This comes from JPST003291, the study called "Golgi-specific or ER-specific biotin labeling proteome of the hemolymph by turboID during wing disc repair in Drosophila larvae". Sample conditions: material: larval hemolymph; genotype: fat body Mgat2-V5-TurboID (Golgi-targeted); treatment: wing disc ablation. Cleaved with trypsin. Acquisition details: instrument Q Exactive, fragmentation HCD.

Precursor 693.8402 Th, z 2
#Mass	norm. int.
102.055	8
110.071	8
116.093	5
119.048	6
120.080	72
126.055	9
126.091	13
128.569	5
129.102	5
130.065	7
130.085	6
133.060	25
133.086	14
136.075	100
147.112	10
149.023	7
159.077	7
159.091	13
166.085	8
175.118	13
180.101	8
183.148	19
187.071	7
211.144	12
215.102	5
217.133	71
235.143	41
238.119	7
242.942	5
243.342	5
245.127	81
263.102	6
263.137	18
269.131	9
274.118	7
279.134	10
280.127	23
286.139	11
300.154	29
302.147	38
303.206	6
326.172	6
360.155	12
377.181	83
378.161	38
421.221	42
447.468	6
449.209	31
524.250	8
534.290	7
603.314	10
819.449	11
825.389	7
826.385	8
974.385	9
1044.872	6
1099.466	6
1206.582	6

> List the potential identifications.
- YVDALPFGFPFN (99%)

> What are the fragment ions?
133.060: y1, 280.127: y2, 377.181: y3, 524.250: y4, 825.389: y7, 263.137: b2, 378.161: b3, 449.209: b4, 263.102: y2-NH3, 1206.582: y11-NH3, 245.127: b2-H2O, 360.155: b3-H2O, 235.143: a2, 159.077: internal DA-CO, 183.148: internal LP-CO, 187.071: internal DA, 211.144: internal LP, 215.102: internal VD, 286.139: internal VDA, 300.154: internal DAL, 302.147: internal PFG, 120.080: immonium F, 136.075: immonium Y